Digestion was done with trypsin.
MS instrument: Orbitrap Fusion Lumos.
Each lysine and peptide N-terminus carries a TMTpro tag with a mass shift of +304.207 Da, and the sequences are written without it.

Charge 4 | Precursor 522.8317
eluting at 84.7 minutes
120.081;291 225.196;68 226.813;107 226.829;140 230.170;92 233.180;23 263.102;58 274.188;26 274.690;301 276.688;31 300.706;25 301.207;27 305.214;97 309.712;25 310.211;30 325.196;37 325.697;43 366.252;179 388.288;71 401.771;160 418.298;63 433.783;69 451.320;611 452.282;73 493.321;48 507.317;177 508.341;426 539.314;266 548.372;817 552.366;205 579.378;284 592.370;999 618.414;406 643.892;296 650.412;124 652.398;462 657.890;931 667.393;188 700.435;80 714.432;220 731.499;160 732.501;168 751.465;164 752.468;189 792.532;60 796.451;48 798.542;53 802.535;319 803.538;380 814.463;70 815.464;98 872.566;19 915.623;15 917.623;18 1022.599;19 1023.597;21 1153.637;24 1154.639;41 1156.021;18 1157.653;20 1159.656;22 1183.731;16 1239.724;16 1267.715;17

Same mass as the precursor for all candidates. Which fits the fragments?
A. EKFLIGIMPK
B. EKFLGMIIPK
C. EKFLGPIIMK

Which one? B, EKFLGMIIPK.

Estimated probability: 0.99
Fragment assignments: 451.320 = y1 +K, 548.372 = y2 +P, 274.690 = y2^2, 433.783 = b2^2 +EK, 507.317 = b3^2 +F, 1183.731 = b5 +LG, 592.370 = b5^2, 657.890 = b6^2 +M, 714.432 = b7^2 +I, 120.081 = imm. F, 305.214 = tag ion
Looks chimeric with: LTVIALAAGK (3+, m/z 522.35): 508.341 = y2, 579.378 = y3, 618.414 = b3, 650.412 = y4, 731.499 = b4, 802.535 = b5, 915.623 = b6